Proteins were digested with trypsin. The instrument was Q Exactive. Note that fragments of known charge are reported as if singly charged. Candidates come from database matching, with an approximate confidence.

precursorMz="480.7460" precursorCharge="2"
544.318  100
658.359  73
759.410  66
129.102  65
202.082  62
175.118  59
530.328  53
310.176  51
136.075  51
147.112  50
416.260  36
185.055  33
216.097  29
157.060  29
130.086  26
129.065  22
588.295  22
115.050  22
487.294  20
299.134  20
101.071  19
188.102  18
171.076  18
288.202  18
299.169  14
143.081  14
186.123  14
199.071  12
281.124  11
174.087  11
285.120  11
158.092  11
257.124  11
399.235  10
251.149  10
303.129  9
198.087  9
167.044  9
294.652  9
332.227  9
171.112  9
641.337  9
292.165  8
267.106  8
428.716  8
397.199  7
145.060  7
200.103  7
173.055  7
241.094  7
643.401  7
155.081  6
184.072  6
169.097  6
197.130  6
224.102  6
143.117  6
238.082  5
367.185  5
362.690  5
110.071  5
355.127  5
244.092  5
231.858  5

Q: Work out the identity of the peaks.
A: 175.118 y1, 288.202 y2, 416.260 y3, 487.294 y4, 544.318 y5, 658.359 y6, 759.410 y7, 202.082 b2, 303.129 b3, 158.092 y1-NH3, 399.235 y3-NH3, 641.337 y6-NH3, 428.716 y8-NH3²⁺, 184.072 b2-H2O, 185.055 b2-NH3, 285.120 b3-H2O, 174.087 a2, 129.065 GA internal, 188.102 NT-CO internal, 198.087 NT-H2O internal, 200.103 AQ internal, 216.097 NT internal, 257.124 GAQ internal, 101.071 immonium Q

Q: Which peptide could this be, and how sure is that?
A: SNTNGAQIR
Reliability: 99%
Lower-ranked matches: none close